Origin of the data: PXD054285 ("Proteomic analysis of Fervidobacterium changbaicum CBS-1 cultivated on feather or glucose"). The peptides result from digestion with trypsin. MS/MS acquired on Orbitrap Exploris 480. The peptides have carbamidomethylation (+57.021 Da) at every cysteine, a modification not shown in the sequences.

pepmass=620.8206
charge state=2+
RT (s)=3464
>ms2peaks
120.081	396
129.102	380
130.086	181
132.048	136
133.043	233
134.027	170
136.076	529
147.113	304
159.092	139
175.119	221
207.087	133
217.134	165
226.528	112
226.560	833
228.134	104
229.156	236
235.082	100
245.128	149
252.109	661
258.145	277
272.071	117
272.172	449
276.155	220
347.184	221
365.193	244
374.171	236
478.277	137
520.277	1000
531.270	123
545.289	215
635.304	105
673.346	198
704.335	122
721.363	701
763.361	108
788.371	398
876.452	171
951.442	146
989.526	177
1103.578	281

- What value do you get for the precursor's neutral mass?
  In daltons, 1239.627, from (m/z − 1.00728) × 2.

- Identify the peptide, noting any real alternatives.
  HNLLQDPFEK
Match confidence: almost certain

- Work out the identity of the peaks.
  147.113: y1; 276.155: y2; 520.277: y4; 635.304: y5; 763.361: y6; 876.452: y7; 989.526: y8; 1103.578: y9; 252.109: b2; 365.193: b3; 478.277: b4; 721.363: b6; 129.102: y1-H2O; 130.086: y1-NH3; 258.145: y2-H2O; 235.082: b2-NH3; 347.184: b3-H2O; 704.335: b6-NH3; 217.134: internal-PF-CO; 228.134: internal-NL; 245.128: internal-PF; 374.171: internal-PFE; 120.081: imm. F